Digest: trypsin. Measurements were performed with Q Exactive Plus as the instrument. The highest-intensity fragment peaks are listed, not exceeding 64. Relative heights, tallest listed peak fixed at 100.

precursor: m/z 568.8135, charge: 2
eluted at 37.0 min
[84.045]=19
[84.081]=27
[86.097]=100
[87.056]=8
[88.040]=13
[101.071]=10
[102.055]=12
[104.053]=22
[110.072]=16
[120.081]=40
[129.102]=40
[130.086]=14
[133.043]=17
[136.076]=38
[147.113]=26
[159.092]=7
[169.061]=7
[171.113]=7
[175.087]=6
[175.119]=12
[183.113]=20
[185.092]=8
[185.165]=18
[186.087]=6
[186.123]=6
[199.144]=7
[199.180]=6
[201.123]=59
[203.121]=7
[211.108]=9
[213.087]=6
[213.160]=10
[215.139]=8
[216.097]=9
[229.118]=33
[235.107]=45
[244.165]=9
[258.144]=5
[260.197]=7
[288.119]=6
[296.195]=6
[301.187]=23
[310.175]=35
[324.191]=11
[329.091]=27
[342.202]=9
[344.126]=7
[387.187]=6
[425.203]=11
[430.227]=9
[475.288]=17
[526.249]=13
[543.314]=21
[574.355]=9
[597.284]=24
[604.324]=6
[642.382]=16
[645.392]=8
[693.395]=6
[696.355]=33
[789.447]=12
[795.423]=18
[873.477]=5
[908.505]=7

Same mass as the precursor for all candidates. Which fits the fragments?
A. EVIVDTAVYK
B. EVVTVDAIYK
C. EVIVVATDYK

The answer is C. b and y ions matched: 7 for A, 4 for B and 10 for C.

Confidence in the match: 99%
What each peak is: immonium E-H2O at 84.045; immonium K-NH3 at 84.081; immonium L/I at 86.097; immonium D at 88.040; a1 at 102.055; y1-H2O at 129.102; y1-NH3 at 130.086; immonium Y at 136.076; y1 at 147.113; int(VA) at 171.113; int(VI-CO) at 185.165; int(VV) at 199.144; a2 at 201.123; b2-H2O at 211.108; int(VI) at 213.160; b2 at 229.118; int(ATD) at 288.119; y2 at 310.175; b3-H2O at 324.191; b3 at 342.202; int(VATD) at 387.187; y3 at 425.203; y4 at 526.249; y5 at 597.284; y6 at 696.355; y7 at 795.423; y8 at 908.505